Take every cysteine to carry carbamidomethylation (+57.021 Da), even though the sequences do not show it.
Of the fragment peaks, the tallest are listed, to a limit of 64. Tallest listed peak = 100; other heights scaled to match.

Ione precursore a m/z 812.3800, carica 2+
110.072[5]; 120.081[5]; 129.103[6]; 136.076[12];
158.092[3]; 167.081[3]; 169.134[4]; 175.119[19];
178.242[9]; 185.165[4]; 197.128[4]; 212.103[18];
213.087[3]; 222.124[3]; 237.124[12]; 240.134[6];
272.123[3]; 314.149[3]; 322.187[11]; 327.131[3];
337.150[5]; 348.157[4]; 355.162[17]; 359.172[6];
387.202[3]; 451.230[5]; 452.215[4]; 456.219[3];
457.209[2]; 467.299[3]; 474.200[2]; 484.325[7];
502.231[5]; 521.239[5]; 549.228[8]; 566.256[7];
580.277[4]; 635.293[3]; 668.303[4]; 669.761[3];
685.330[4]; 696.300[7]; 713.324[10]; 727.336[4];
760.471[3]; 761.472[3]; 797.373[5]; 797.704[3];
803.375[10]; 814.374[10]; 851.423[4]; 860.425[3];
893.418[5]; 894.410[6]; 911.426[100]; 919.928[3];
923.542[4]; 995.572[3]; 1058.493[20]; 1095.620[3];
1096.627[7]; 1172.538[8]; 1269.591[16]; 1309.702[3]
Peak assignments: y1 +R (175.119); y2 +F (322.187); y3 +E (451.230); y4 +E (580.277); y5 +F (727.336); y6 +S (814.374); y7 +P (911.426); y7 2+ (456.219); y8 +F (1058.493); y9 +N (1172.538); y10 +P (1269.591); y10 2+ (635.293); b2 +[Gln->pyro-Glu]-QK (240.134); b3 +D (355.162); b4 +P (452.215); b5 +N (566.256); b6 +F (713.324); y1-NH3 (158.092); y7-H2O (893.418); y8-NH3 2+ (521.239); b2-H2O (222.124); b3-H2O (337.150); b5-NH3 (549.228); b6-NH3 (696.300); a6 (685.330); p-H2O 2+ (803.375); PN internal (212.103); DP internal (213.087); DPN internal (327.131); PNF internal (359.172); DPNF internal (474.200); immonium F (120.081)
Top candidate: [Gln->pyro-Glu]-QKDPNFPSFEEFR
Posterior probability: 0.99
Theoretical neutral mass: 1622.7365 Da
Error: +5.5 ppm
Bond coverage: 11 of 12
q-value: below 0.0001
Observed mass: 1622.745 Da

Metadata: The origin of the sample is Moorella thermoacetica ATCC 39073. Experimental condition: strain: ATCC 39073. The proteins had been digested by trypsin. Mass spectrometer: Orbitrap Fusion Lumos. Fragmentation method: HCD.